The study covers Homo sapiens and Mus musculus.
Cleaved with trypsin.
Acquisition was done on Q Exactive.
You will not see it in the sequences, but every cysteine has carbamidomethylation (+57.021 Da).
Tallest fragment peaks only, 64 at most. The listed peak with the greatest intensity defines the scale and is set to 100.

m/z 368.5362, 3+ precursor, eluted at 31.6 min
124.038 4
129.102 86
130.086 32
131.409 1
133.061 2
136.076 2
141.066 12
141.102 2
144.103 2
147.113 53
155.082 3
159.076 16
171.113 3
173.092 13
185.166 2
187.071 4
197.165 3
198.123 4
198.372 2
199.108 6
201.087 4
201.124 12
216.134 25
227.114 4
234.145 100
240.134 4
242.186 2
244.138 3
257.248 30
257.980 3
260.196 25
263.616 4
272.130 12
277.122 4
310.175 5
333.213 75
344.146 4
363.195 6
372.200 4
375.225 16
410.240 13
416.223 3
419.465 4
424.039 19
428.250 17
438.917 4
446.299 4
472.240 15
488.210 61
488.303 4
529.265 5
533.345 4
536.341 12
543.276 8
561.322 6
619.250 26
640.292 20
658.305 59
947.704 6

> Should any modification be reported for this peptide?
None to report.

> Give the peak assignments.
{"147.113": "y1", "234.145": "y2", "333.213": "y3", "446.299": "y4", "561.322": "y5", "187.071": "b2", "428.250": "b4", "543.276": "b5", "658.305": "b6", "129.102": "y1-H2O", "130.086": "y1-NH3", "216.134": "y2-H2O", "410.240": "b4-H2O", "640.292": "b6-H2O", "159.076": "a2", "242.186": "internal KL", "344.146": "internal LDD", "472.240": "internal KLDD"}

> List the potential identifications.
GEKLDDLVSK
Probability correct: 99%
Also possible: none in contention

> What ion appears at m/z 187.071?
m/z 187.071 is due to b2, that is, the first 2 residues (GE), charge 1+.

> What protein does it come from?
Synaptobrevin homolog YKT6 (YKT6, O15498, Homo sapiens), residues 164 to 173; it is shared, with other genes numbering 1.